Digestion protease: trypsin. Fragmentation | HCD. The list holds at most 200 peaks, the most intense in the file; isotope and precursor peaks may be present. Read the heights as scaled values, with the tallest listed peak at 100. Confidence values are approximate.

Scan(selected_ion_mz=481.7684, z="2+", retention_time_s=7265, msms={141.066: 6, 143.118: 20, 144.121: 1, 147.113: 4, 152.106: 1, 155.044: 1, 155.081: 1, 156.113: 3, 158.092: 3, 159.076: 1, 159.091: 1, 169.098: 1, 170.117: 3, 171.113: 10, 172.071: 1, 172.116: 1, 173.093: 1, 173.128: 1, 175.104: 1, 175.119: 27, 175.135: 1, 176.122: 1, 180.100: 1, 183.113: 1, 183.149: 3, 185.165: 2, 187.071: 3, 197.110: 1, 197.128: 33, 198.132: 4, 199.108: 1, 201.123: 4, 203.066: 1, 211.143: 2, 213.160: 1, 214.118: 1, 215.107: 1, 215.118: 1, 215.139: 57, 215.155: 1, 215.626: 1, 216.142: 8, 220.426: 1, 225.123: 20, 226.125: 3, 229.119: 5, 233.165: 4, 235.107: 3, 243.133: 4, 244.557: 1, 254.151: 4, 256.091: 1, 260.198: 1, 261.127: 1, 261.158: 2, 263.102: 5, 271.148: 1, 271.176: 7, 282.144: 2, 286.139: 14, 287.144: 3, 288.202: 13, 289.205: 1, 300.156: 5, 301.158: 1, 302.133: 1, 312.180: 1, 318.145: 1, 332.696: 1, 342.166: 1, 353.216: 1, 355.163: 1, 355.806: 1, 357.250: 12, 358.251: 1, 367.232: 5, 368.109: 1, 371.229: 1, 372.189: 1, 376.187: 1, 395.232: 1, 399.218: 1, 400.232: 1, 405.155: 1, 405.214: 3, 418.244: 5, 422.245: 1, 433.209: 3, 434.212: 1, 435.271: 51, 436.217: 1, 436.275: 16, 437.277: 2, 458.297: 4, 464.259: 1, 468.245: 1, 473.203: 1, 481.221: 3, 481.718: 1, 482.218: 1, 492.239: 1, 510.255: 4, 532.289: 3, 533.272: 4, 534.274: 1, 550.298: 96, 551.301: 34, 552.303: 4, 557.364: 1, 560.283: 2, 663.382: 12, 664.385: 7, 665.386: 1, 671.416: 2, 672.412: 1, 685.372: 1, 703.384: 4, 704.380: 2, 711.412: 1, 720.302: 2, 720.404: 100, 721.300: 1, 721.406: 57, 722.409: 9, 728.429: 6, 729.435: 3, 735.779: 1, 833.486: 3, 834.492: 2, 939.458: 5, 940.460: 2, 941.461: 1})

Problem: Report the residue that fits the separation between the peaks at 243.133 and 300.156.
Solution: Observed difference: 57.023. Matching residue: glycine (G). Residue mass: 57.021.

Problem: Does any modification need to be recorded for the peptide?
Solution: No reportable modification.

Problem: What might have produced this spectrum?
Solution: {"ELGLDFIR": "almost certain"}

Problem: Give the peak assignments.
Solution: 175.119 [y1], 288.202 [y2], 435.271 [y3], 550.298 [y4], 663.382 [y5], 720.404 [y6], 833.486 [y7], 243.133 [b2], 300.156 [b3], 158.092 [y1-NH3], 271.176 [y2-NH3], 418.244 [y3-NH3], 532.289 [y4-H2O], 533.272 [y4-NH3], 225.123 [b2-H2O], 282.144 [b3-H2O], 395.232 [b4-H2O], 510.255 [b5-H2O], 215.139 [a2], 143.118 [internal-LG-CO], 171.113 [internal-LG], 201.123 [internal-LD-CO], 229.119 [internal-LD], 233.165 [internal-FI-CO], 235.107 [internal-DF-CO], 261.158 [internal-FI], 263.102 [internal-DF], 286.139 [internal-GLD], 376.187 [internal-LDF], 433.209 [internal-GLDF], 144.121 [internal-LG-CO isotope], 172.116 [internal-LG isotope], 176.122 [y1 isotope], 216.142 [a2 isotope], 226.125 [b2-H2O isotope], 287.144 [internal-GLD isotope], 289.205 [y2 isotope], 301.158 [b3 isotope], 434.212 [internal-GLDF isotope], 436.275 [y3 isotope], 437.277 [y3 2nd isotope], 534.274 [y4-NH3 isotope], 551.301 [y4 isotope], 552.303 [y4 2nd isotope], 664.385 [y5 isotope], 665.386 [y5 2nd isotope], 721.406 [y6 isotope], 722.409 [y6 2nd isotope], 834.492 [y7 isotope]

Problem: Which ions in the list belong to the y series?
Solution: y1, y2, y3, y4, y5, y6 and y7.

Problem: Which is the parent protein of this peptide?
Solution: protein-secreting ATPase (B9G79_10890, A0A1Z3N9B2, Bdellovibrio bacteriovorus), residues 58 to 65; it is shared, with other genes numbering 1.